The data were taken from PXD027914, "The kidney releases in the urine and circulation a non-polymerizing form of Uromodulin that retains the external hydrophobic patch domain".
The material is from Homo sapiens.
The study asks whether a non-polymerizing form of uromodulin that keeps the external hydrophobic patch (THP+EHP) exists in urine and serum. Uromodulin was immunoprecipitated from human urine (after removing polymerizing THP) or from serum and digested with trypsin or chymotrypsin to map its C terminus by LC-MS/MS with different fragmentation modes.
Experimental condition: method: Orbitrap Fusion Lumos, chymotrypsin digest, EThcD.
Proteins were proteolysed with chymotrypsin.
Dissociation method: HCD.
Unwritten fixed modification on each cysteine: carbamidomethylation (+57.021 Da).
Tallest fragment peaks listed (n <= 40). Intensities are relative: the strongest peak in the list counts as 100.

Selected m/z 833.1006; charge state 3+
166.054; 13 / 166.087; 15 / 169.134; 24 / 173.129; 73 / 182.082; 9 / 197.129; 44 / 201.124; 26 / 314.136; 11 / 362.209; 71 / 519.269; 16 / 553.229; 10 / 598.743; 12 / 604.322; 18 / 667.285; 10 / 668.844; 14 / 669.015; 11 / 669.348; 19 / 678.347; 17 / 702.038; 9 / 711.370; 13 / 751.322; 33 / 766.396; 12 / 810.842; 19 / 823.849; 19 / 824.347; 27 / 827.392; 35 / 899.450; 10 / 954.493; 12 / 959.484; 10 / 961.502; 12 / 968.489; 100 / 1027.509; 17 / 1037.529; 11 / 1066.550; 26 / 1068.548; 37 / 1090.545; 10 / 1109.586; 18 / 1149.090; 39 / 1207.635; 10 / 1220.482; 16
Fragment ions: y1 +F (166.087) | y3 +PV (362.209) | y9 (961.502) | y10 +E (1090.545) | y22++ (1149.090) | y22+++ (766.396) | b2 +TV (201.124) | b10 (1027.509) | b21++ (1068.548) | a2 (173.129)
Likeliest peptide: TVPDKDGKADPLGLEAEKDGVPVF
Confidence in the match: 90%
Modified residues: none; Calculated monoisotopic mass: 2496.2748 Da; Precursor error: +2.1 ppm; Protein match: Cytosolic 10-formyltetrahydrofolate dehydrogenase (ALDH1L1, O75891); Species: Homo sapiens; Order not shown by the fragments: T1-V2, P3-D10, P11-L14, A16-V21, P22-V23